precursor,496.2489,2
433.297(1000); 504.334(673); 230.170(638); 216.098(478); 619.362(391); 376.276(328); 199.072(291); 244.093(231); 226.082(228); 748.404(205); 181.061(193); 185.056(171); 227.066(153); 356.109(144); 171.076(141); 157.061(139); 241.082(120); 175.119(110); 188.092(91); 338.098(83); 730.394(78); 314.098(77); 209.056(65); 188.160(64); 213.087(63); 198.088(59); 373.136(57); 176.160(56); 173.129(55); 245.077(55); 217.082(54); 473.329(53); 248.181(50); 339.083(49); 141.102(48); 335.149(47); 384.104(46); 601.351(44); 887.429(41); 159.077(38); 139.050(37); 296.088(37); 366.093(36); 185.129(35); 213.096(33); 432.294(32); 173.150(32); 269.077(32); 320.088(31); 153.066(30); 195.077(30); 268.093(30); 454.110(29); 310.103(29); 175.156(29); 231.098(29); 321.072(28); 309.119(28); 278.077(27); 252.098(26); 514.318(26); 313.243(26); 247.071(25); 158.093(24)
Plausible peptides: {"NEEDAGK[+229.1629]": "98%"}
Elemental formula: C37[13C]4H67N10[15N]O17
Monoisotopic mass: 990.4821 Da
Backbone bonds with an ion: 5 of 6
Source protein: Heterogeneous nuclear ribonucleoprotein A/B (Hnrnpab, Q99020)
Residues whose order the peaks leave open: N1-E2
Assignments: a2 at 216.098, ED-CO internal at 217.082, b2-H2O at 226.082, b2-NH3 at 227.066, intact tag at 230.170, b2 at 244.093, ED internal at 245.077, b3-NH3 at 356.109, b3 at 373.136, y1 at 376.276, y2 at 433.297, y3 at 504.334, y4-H2O at 601.351, y4 at 619.362, y5-H2O at 730.394, y5 at 748.404

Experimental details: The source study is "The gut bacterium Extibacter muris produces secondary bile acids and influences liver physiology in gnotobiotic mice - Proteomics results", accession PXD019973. Organism: Mus musculus. The sample: material: liver. The proteins underwent trypsin digestion. These spectra were measured on Q Exactive HF.